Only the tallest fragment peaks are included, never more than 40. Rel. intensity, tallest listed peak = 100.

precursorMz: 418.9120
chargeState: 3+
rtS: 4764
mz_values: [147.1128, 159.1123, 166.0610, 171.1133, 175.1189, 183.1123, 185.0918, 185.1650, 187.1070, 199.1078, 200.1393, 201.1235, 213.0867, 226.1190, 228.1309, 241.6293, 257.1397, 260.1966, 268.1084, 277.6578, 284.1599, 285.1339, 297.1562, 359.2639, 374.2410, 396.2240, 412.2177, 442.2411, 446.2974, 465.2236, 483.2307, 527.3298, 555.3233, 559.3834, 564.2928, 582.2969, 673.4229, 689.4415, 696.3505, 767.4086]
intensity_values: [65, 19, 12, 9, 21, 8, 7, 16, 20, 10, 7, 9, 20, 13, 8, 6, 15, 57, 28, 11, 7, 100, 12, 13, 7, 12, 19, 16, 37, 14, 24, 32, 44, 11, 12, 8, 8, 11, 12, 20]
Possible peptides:
1) FHPTVNLSVLK, probability 0.99
Modified residues: none
Monoisotopic mass: 1253.7132 Da
Precursor mass error: +0.8 ppm
Protein's organism: Cupriavidus metallidurans
Neutral mass: 1253.714 Da
Peak assignments:
147.1128 → y1
159.1123 → SV-CO internal
171.1133 → PT-CO internal
183.1123 → TV-H2O internal
187.1070 → SV internal
199.1078 → PT internal
201.1235 → TV internal
257.1397 → a2
260.1966 → y2
285.1339 → b2
359.2639 → y3
412.2177 → PTVN internal
446.2974 → y4
465.2236 → b4-H2O
483.2307 → b4
559.3834 → y5
564.2928 → b5-H2O
582.2969 → b5
673.4229 → y6
696.3505 → b6

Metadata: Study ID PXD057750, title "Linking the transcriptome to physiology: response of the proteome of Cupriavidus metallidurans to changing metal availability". organism=Cupriavidus metallidurans CH34. Sample details: medium: Tris-buffered mineral salt medium with sodium gluconate. Digestion enzyme: trypsin. Fragment spectra were generated by HCD and measured on Orbitrap Exploris 480.